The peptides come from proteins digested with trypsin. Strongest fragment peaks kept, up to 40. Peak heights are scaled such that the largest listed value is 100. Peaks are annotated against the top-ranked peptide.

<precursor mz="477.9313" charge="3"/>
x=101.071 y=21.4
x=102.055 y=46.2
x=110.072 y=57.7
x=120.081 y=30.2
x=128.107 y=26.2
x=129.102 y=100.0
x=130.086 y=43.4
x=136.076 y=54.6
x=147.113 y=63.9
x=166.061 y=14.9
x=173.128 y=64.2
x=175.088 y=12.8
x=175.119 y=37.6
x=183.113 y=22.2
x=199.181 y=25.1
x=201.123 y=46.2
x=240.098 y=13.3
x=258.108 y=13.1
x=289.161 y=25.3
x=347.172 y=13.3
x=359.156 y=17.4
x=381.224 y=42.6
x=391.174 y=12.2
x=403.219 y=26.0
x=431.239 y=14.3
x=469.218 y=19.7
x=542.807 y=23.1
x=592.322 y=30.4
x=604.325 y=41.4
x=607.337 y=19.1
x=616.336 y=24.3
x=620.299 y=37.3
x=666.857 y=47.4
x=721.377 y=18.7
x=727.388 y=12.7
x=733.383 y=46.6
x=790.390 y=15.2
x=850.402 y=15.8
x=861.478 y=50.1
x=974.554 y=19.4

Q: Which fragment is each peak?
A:
175.12 → y1 +R
620.30 → y5
733.38 → y6 +I
861.48 → y7 +K
431.24 → y7(2+)
974.55 → y8 +I
616.34 → y10(2+) +EQ
666.86 → y11(2+) +T
201.12 → b2 +VT
542.81 → y9-H2O(2+)
183.11 → b2-H2O
173.13 → a2
359.16 → int(TEQ)
101.07 → imm(Q)
102.06 → imm(E)

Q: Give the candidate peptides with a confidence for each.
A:
#1 VTEQIKIEQTSR (0.99)

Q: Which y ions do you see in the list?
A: y1, y5, y6, y7, y8, y10 and y11.

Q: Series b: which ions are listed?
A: b2.

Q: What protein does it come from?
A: Transmembrane and coiled-coil domain protein 3 (Tmcc3, Q8R310), residues 78 to 89.